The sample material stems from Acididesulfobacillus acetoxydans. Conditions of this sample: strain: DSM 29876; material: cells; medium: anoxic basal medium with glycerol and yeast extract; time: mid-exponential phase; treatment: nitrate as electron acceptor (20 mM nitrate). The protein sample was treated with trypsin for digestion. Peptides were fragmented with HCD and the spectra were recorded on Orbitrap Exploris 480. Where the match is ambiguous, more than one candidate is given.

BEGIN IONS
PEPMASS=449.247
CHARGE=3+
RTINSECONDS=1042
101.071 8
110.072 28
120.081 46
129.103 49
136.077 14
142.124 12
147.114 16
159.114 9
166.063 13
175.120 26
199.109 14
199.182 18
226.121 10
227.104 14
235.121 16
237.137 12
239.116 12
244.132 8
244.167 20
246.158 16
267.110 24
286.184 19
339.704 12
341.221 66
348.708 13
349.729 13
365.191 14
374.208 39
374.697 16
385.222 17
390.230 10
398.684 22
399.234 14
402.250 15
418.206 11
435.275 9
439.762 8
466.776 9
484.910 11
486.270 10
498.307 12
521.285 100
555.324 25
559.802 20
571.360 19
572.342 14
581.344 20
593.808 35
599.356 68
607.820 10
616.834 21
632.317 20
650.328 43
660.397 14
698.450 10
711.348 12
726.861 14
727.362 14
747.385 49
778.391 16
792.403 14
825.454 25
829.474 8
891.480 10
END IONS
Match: LDRLTPEFQAR
Confidence in the match: 99%
Monoisotopic mass: 1344.7150 Da | Explained intensity: 44% | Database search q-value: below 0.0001 | Observed mass: 1344.719 Da
Labelled peaks:
  175.120 y1
  246.158 y2
  521.285 y4
  650.328 y5
  747.385 y6
  616.834 y10++
  385.222 b3
  498.307 b4
  599.356 b5
  348.708 b6++
  825.454 b7
  632.317 y5-H2O
  365.191 y6-H2O++
  607.820 y10-H2O++
  581.344 b5-H2O
  339.704 b6-H2O++
  571.360 a5
  199.109 internal TP
  227.104 internal PE
  486.270 internal DRLT
  101.071 imm. Q
  120.081 imm. F